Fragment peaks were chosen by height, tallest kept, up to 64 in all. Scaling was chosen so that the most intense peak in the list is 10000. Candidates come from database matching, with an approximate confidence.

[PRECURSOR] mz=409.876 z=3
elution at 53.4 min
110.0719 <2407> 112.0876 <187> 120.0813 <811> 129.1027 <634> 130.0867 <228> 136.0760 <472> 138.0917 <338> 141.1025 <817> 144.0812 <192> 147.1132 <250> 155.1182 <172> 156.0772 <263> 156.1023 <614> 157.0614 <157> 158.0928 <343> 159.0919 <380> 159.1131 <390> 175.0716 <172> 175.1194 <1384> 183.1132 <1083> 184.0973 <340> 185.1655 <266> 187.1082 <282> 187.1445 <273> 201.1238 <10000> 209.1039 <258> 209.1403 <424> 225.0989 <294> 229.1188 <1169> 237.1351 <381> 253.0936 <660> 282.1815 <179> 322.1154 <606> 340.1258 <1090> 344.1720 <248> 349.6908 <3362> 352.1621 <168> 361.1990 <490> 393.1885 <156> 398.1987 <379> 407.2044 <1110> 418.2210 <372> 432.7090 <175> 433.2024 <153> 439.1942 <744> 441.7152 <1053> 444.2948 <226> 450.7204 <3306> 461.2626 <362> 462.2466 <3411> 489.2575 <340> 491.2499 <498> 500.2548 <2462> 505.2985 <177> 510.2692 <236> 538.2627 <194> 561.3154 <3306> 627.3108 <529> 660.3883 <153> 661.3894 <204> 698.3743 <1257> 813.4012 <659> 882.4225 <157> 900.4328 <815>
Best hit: DLVSDHVTWR (confidence 99%)
Mods: none
Elemental formula: C54H82N16O17
Intensity explained: 80%
Backbone bonds with an ion: 8 of 9
Protein match: F-box/WD repeat-containing protein 9 (FBXW9, Q5XUX1)
Location: 112-121
Protein's organism: Homo sapiens
Precursor neutral mass: 1226.606 Da
Residues whose order the peaks leave open: D1-L2
Fragment assignments: 175.1194 y1 +R | 361.1990 y2 +W | 462.2466 y3 +T | 561.3154 y4 +V | 698.3743 y5 +H | 349.6908 y5(2+) | 813.4012 y6 +D | 407.2044 y6(2+) | 900.4328 y7 +S | 450.7204 y7(2+) | 500.2548 y8(2+) +V | 229.1188 b2 +DL | 158.0928 y1-NH3 | 344.1720 y2-NH3 | 398.1987 y6-H2O(2+) | 882.4225 y7-H2O | 441.7152 y7-H2O(2+) | 491.2499 y8-H2O(2+) | 201.1238 a2 | 159.1131 VS-CO internal | 187.1082 VS internal | 209.1403 HV-CO internal | 225.0989 DH-CO internal | 237.1351 HV internal | 253.0936 DH internal | 322.1154 SDH-H2O internal | 340.1258 SDH internal | 352.1621 DHV internal | 439.1942 VSDH internal | 110.0719 immonium H | 112.0876 immonium R-NH3 | 159.0919 immonium W

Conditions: Taxonomy: Homo sapiens. The protein sample was treated with trypsin for digestion. Which fragmentation method? HCD.